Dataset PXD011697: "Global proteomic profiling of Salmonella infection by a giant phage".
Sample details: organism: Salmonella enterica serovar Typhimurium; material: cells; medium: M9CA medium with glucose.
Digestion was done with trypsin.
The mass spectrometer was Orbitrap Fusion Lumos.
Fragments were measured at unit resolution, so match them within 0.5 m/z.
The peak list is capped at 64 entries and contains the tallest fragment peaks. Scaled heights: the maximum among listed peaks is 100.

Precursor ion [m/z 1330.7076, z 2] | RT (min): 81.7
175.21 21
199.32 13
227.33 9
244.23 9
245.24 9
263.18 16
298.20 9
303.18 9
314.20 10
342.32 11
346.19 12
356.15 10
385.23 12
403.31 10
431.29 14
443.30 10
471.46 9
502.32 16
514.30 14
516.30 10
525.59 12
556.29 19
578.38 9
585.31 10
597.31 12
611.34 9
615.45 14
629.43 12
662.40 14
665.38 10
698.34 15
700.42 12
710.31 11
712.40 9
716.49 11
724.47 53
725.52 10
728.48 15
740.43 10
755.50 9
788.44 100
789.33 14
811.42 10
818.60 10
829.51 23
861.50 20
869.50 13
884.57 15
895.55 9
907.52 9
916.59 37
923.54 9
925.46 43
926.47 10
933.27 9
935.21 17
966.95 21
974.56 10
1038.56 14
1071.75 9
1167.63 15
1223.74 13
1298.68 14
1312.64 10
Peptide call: LIDETGVTPVINQIELHPLM[Oxidation]QQR
How sure: almost certain, 99%
Formula: C116H194N32O37S
Mass error: +0.1 ppm
Matched intensity: 43%
Cleavages seen: 14 of 22
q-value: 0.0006
Order taken from the database: E4-G6, P9-V10, I11-I14, P18-L19
Assigned peaks:
788.44: y6+
925.46: y7+
916.59: y15++
829.51: b8+
175.21: y1+
1167.63: y9+
728.48: b7+
789.33: y6+ 13C
431.29: y3+
1038.56: y8+
629.43: b6+
700.42: a7+
342.32: b3+
314.20: a3+
443.30: a4+
811.42: b8-H2O+
818.60: y13++
611.34: b6-H2O+
907.52: y7-H2O+
578.38: y4+
303.18: y2+
227.33: b2+